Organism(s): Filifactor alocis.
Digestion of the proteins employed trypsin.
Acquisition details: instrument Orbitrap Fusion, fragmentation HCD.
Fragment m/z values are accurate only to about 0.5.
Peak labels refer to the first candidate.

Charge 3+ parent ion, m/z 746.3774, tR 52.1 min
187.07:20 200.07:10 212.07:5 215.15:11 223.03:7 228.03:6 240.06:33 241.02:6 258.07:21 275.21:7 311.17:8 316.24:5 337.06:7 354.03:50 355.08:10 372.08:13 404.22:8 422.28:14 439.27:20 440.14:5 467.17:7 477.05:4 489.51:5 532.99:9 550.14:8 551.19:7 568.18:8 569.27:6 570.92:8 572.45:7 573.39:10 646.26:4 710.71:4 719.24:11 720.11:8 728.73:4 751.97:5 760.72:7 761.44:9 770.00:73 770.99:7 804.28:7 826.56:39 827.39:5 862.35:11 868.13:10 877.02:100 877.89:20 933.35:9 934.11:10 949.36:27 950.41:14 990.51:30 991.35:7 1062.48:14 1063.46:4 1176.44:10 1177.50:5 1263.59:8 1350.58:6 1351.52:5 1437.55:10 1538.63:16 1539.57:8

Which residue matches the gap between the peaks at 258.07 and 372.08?
Gap of 114.01 observed, consistent with residue mass 114.04 for asparagine (N).

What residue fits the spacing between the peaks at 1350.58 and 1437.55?
gap=86.97; residue=serine (S); residue mass=87.03

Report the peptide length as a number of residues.
Residues: 20.

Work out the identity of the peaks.
* 877.02 = y16²⁺
* 770.00 = y14²⁺
* 354.03 = b3-H2O
* 826.56 = y15²⁺
* 240.06 = b2-H2O
* 990.51 = y18²⁺
* 949.36 = y8
* 258.07 = b2
* 1538.63 = y14
* 1062.48 = y9
* 950.41 = y8 isotope
* 372.08 = b3
* 719.24 = y13²⁺
* 862.35 = y7
* 1176.44 = y10
* 1437.55 = y13
* 933.35 = y17²⁺
* 568.18 = b5-H2O
* 1539.57 = y14 isotope
* 404.22 = y3
* 1263.59 = y11
* 275.21 = y2
* 467.17 = b4-H2O
* 1350.58 = y12
* 1177.50 = y10 isotope
* 1351.52 = y12 isotope
* 646.26 = y5
* 1063.46 = y9 isotope

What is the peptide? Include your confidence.
EQNITITSSSNLSSEEIEKK - secure

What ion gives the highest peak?
m/z 877.02 is labelled y16²⁺, which refers to the last 16 residues (TITSSSNLSSEEIEKK), charge 2+.

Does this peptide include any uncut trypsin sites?
It contains 1, located after K19.

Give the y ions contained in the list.
y2, y3, y5, y7, y8, y9, y10, y11, y12, y13, y14, y15, y16, y17 and y18.

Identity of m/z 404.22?
m/z 404.22 = y3; the last 3 residues (EKK), charge 1+.